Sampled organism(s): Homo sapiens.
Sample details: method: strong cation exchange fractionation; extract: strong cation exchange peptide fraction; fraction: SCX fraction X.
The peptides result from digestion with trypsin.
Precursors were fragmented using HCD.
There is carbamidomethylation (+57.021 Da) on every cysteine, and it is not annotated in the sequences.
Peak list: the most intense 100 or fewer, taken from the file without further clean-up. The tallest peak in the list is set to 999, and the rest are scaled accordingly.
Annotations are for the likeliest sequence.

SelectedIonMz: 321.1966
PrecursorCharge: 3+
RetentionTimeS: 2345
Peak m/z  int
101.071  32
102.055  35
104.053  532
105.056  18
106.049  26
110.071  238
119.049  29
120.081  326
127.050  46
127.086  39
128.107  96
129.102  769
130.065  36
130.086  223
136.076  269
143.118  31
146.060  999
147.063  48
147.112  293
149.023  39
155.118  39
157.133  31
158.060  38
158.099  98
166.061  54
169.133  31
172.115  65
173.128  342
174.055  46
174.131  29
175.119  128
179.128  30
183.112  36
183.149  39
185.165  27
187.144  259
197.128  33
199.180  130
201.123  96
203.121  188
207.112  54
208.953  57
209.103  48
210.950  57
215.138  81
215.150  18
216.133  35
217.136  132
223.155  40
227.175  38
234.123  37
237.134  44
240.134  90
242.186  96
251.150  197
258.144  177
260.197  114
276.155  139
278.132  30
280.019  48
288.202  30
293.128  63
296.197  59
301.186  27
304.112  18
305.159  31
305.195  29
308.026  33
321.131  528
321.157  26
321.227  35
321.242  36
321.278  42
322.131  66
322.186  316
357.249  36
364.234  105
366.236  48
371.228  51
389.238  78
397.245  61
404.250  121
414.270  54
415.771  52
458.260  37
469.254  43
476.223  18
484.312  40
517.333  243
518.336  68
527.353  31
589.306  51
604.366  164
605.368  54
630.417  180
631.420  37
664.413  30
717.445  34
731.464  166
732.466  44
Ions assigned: 147.112 y1 | 276.155 y2 | 404.250 y3 | 517.333 y4 | 630.417 y5 | 731.464 y6 | 366.236 y6++ | 415.771 y7++ | 129.102 y1-H2O | 130.086 y1-NH3 | 258.144 y2-H2O | 203.121 a2 | 371.228 internal LKE | 484.312 internal LLKE | 102.055 imm. E | 104.053 imm. M | 105.056 imm. M M+1 | 518.336 y4 M+1 | 631.420 y5 M+1 | 732.466 y6 M+1
Possible peptides:
  MVTLLKEK, 0.99
Elemental formula: C43H80N10O12S; Matched intensity: 32%; Backbone bonds with an ion: 7 of 7